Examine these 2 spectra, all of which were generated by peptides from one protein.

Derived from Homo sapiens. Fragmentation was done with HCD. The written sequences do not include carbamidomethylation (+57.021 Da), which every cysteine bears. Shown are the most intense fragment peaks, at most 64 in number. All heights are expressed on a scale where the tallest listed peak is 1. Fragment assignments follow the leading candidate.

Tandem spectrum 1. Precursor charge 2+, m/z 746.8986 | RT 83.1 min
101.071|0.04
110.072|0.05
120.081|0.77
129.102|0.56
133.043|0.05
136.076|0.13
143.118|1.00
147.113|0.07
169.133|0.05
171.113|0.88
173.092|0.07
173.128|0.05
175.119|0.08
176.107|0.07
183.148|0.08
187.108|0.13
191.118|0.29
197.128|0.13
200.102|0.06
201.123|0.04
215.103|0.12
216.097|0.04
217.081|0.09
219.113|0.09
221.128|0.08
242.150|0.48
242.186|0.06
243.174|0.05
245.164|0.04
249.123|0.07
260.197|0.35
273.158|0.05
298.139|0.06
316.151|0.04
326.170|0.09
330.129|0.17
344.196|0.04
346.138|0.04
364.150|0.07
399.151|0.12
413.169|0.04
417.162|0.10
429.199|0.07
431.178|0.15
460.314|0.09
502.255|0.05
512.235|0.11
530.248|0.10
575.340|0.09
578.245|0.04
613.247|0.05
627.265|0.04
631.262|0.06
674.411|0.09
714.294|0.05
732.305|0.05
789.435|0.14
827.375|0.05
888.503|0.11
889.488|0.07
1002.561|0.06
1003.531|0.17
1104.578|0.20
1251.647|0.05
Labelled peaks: 260.197 = y2 | 460.314 = y4 | 575.340 = y5 | 674.411 = y6 | 789.435 = y7 | 888.503 = y8 | 1003.531 = y9 | 1104.578 = y10 | 1251.647 = y11 | 171.113 = b2 | 242.150 = b3 | 242.186 = y2-H2O | 243.174 = y2-NH3 | 143.118 = a2 | 173.128 = internal SI-CO | 187.108 = internal DV-CO | 191.118 = internal AF-CO | 201.123 = internal SI | 215.103 = internal DV | 217.081 = internal TD | 219.113 = internal AF | 221.128 = internal FT-CO | 249.123 = internal FT | 298.139 = internal TDV-H2O | 316.151 = internal TDV | 330.129 = internal DVD | 346.138 = internal FTD-H2O | 364.150 = internal FTD | 417.162 = internal DVDS | 429.199 = internal DVDV | 431.178 = internal TDVD | 120.081 = immonium F
Rank 1: GLAFTDVDVDSIKI
Conf.: 99%

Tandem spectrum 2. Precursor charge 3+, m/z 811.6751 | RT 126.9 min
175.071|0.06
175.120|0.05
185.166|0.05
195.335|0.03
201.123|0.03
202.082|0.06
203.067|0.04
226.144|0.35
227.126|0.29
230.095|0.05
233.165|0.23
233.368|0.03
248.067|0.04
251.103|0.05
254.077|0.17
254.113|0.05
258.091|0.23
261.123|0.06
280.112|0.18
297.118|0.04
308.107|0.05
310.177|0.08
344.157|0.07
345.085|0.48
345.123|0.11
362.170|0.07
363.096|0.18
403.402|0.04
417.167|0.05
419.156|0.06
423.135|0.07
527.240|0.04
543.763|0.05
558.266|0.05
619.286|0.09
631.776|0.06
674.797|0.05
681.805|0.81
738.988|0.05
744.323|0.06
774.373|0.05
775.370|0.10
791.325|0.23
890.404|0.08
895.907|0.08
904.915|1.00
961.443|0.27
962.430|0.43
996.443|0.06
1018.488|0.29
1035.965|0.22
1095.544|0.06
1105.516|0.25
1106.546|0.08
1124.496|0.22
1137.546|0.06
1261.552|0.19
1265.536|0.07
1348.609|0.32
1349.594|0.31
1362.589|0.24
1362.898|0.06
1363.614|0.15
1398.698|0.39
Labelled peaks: 175.120 = y1 | 619.286 = y4 | 791.325 = y6 | 890.404 = y7 | 961.443 = y8 | 1124.496 = y9 | 1261.552 = y10 | 1348.609 = y11 | 674.797 = y11^2+ | 904.915 = y15^2+ | 962.430 = y16^2+ | 1035.965 = y17^2+ | 744.323 = y18^3+ | 203.067 = b2 | 363.096 = b3 | 895.907 = y15-H2O^2+ | 345.085 = b3-H2O | 175.071 = a2 | 201.123 = internal TV | 261.123 = internal PY | 280.112 = internal CF-CO | 308.107 = internal CF | 362.170 = internal PYT | 423.135 = internal CFD
Rank 1: DSCFDPYTVSHYAVGDEWER
Conf.: 99%

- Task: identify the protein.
  Fibronectin (FN1, P02751).